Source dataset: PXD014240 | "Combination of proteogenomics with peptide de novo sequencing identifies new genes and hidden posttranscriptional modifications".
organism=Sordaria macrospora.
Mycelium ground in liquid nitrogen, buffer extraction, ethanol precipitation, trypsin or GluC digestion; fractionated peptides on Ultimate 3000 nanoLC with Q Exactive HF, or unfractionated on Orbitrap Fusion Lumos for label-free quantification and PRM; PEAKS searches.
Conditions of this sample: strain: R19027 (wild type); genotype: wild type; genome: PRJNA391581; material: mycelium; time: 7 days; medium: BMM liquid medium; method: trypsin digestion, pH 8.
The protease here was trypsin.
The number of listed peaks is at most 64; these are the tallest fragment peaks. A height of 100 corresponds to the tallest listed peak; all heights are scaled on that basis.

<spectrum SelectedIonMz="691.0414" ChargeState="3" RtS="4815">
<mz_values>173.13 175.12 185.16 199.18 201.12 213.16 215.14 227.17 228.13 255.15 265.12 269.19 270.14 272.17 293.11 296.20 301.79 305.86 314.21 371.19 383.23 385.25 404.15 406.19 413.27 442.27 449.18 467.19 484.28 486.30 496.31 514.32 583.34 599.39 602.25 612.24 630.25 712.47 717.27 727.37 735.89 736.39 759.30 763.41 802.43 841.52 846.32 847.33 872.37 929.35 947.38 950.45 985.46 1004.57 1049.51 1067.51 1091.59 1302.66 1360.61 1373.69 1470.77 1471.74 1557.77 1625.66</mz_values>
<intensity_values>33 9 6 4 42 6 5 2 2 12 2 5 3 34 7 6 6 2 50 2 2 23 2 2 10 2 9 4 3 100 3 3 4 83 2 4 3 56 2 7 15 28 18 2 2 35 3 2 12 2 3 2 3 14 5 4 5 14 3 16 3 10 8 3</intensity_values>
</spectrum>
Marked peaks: y4 486.30; y5 599.39; y6 712.47; b3 314.21; b2 201.12; y7 841.52; y2 272.17; a2 173.13; y3 385.25; y13 1373.69; y14++ 735.89; y8 1004.57; y12 1302.66; y2-NH3 255.15; b4 413.27; y1 175.12; y15 1557.77; internal YE 293.11; y14-NH3++ 727.37; internal LV-CO 185.16; b3-H2O 296.20; internal LV 213.16; b12-H2O 1049.51; y9 1091.59; internal IT 215.14; internal IL-CO 199.18; internal PAD(-18.01)GGS 467.19; b6-H2O 583.34; y14 1470.77; b5 514.32; b5-H2O 496.31; internal YE-CO 265.12; internal IL 227.17
ID: SILVTSPAD(-18.01)GGSYELITLPR
Match confidence: 0.85
Runners-up: none found
Modified residues: dehydration on D9
Chemical formula: C93H151N23O30
Share of listed intensity explained: 81%
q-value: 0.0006
From protein: Coatomer subunit alpha (SMACR_03535, A0A8S8ZZB5)
Residues: 390-409
Protein's organism: Sordaria macrospora
Observed mass: 2070.102 Da
Order not shown by the fragments: S1-I2, D9-G11